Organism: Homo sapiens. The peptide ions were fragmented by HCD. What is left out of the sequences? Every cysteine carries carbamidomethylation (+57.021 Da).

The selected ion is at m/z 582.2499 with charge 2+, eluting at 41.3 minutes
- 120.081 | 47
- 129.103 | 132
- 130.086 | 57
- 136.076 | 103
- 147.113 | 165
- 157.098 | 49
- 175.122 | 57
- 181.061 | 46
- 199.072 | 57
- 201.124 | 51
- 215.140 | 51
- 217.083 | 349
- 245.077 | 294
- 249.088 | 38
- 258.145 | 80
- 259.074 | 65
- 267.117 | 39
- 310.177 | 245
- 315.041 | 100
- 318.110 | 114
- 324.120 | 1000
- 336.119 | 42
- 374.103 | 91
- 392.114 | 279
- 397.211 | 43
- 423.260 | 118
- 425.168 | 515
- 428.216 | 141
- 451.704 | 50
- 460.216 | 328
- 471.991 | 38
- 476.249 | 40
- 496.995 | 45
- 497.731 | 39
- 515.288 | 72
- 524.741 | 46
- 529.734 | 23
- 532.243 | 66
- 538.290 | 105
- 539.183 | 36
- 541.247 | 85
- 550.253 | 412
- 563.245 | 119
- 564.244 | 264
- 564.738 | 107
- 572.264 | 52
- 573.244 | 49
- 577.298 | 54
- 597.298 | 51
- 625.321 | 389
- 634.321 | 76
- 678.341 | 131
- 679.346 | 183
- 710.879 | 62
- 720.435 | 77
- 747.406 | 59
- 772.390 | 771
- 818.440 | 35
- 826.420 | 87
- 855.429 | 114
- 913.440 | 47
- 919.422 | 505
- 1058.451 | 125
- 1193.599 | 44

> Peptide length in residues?
The peptide is 9 residues long.

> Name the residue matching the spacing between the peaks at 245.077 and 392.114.
The distance between the peaks is 147.037, which fits the residue mass of methionine (M) with oxidation, 147.035.

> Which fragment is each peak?
| m/z | ion |
|---|---|
| 120.08 | immonium F |
| 129.10 | y1-H2O |
| 130.09 | y1-NH3 |
| 136.08 | immonium Y |
| 147.11 | y1 |
| 217.08 | a2 |
| 245.08 | b2 |
| 310.18 | y2 |
| 374.10 | b3-H2O |
| 392.11 | b3 |
| 423.26 | y3 |
| 428.22 | y7-CH4SO²⁺ |
| 451.70 | y7-NH3²⁺ |
| 460.22 | y7²⁺ |
| 524.74 | y8²⁺ |
| 538.29 | y4 |
| 539.18 | b4 |
| 550.25 | parent-CH4SO²⁺ |
| 573.24 | parent-H2O²⁺ |
| 625.32 | y5 |
| 772.39 | y6 |
| 855.43 | y7-CH4SO |
| 919.42 | y7 |

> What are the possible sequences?
DEM[Oxidation]FSDIYK, probability 99%

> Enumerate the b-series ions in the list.
b2, b3 and b4.